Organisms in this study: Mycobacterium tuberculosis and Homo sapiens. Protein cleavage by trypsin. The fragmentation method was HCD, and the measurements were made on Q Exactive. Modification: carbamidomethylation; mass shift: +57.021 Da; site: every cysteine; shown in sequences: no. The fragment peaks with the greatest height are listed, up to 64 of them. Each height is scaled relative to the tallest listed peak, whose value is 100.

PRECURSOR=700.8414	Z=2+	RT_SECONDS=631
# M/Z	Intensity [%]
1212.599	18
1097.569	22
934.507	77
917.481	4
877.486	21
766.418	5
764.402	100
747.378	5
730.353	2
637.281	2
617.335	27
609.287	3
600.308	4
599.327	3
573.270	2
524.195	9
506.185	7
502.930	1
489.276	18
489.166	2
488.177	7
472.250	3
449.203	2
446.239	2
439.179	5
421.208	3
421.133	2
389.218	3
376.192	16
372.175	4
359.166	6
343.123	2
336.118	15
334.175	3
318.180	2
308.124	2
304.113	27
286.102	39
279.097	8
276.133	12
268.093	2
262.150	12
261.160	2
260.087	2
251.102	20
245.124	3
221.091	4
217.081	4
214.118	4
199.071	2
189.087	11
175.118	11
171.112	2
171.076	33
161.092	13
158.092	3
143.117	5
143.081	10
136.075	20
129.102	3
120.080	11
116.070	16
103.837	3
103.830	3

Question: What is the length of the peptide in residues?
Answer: The peptide is 12 residues long.

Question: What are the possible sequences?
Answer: {"STDYGIFQINSR": "99%"}

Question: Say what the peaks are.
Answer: 175.12 (y1), 262.15 (y2), 376.19 (y3), 489.28 (y4), 617.34 (y5), 764.40 (y6), 877.49 (y7), 934.51 (y8), 1097.57 (y9), 1212.60 (y10), 189.09 (b2), 304.11 (b3), 524.20 (b5), 637.28 (b6), 158.09 (y1-NH3), 245.12 (y2-NH3), 359.17 (y3-NH3), 472.25 (y4-NH3), 599.33 (y5-H2O), 600.31 (y5-NH3), 747.38 (y6-NH3), 917.48 (y8-NH3), 171.08 (b2-H2O), 286.10 (b3-H2O), 506.19 (b5-H2O), 161.09 (a2), 609.29 (a6), 143.12 (GI-CO internal), 171.11 (GI internal), 199.07 (TD-H2O internal), 217.08 (TD internal), 221.09 (YG internal), 251.10 (DY-CO internal), 261.16 (IF internal), 276.13 (FQ internal), 279.10 (DY internal), 318.18 (GIF internal), 334.18 (YGI internal), 336.12 (DYG internal), 389.22 (IFQ internal), 446.24 (GIFQ internal), 449.20 (DYGI internal), 120.08 (immonium F), 136.08 (immonium Y)

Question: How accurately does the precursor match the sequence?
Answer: The calculated m/z equals 700.8439; accordingly, the error equals -3.5 ppm.